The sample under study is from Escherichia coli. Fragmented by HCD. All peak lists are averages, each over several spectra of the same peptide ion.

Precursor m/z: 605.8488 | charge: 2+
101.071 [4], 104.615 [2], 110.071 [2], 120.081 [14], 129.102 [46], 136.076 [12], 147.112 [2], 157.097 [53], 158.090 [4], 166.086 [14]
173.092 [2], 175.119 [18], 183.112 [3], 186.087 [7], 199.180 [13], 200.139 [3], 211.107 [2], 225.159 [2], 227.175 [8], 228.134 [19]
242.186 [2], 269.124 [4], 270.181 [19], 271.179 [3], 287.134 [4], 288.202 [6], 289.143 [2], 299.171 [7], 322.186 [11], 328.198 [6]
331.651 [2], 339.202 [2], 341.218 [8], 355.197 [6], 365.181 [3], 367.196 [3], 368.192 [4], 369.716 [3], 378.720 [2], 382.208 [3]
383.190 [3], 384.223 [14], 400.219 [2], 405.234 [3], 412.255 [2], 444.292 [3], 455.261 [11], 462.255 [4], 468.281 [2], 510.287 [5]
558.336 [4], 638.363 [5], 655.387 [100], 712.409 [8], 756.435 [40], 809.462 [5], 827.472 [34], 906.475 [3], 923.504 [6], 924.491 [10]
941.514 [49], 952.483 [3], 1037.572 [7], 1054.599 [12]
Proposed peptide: [Carbamyl]-LLNATPNGVIR
Probability: 99%
Formula: C52H91N17O16
Monoisotopic mass: 1209.6830 Da
Matched intensity: 78%
Protein match: Cytosol non-specific dipeptidase (pepD, P15288)
Position in protein: 323-333
Marked peaks: 129.102 = a1, 157.097 = b1, 158.090 = y1-NH3, 173.092 = internal AT, 175.119 = y1, 186.087 = internal NA, 200.139 = internal LN-CO, 228.134 = internal LN, 242.186 = a2, 269.124 = internal PNG, 270.181 = b2, 271.179 = y2-NH3, 287.134 = internal NAT, 288.202 = y2, 299.171 = internal LNA, 328.198 = y6 2+, 367.196 = b3-NH3, 368.192 = internal PNGV, 369.716 = y7-H2O 2+, 378.720 = y7 2+, 384.223 = b3, 400.219 = internal LNAT, 405.234 = y8-H2O 2+, 444.292 = y4, 455.261 = b4, 462.255 = y9-H2O 2+, 558.336 = y5, 638.363 = y6-NH3, 655.387 = y6, 756.435 = y7, 809.462 = y8-H2O, 827.472 = y8, 906.475 = b9-NH3, 924.491 = y9-NH3, 941.514 = y9, 1037.572 = y10-NH3, 1054.599 = y10